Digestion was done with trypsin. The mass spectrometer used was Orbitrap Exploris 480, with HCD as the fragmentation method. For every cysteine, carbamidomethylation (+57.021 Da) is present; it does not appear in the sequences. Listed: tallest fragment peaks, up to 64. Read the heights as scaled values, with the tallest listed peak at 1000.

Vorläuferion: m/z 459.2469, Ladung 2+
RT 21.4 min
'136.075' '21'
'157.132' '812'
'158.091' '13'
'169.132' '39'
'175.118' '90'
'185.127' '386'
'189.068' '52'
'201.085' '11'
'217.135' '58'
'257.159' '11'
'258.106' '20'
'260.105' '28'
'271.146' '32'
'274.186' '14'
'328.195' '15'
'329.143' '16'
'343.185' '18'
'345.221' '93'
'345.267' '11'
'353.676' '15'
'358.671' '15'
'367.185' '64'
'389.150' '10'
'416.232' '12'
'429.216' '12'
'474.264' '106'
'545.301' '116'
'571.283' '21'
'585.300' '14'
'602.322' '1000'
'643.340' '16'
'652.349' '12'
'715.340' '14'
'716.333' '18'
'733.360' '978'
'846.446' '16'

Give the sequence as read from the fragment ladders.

The uncharged mass of the precursor at m/z 459.2469 (2+) is 916.479 Da.

y ions read from the C-terminal end; the starting point is water plus a proton (19.018):
y1 175.118: +156.100 = R
y2 274.186: +99.068 = V
y3 345.221: +71.035 = A
y4 474.264: +129.043 = E
y5 545.301: +71.037 = A
y6 602.322: +57.021 = G
y7 733.360: +131.038 = M
y8 846.446: +113.086 = L/I
Interval from the last y ion to the full peptide (MH+): 71.04 = A

The sequence assigned to this spectrum is ALMGAEAVR, and its computed mass is 916.480 Da. Caveat: nothing in these steps tells L from I.

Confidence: high
Peaks accounted for:
a_2+ 157.132
y_1-NH3+ 158.091
y_1+ 175.118
b_2+ 185.127
internal MG 189.068
internal AE 201.085
y_2-NH3+ 257.159
internal GAE 258.106
internal MGA 260.105
y_2+ 274.186
y_3-NH3+ 328.195
internal GAEA 329.143
y_3+ 345.221
y_7-NH3++ 358.671
y_7++ 367.185
y_4+ 474.264
y_5+ 545.301
y_6-NH3+ 585.300
y_6+ 602.322
y_7-NH3+ 716.333
y_7+ 733.360
y_8+ 846.446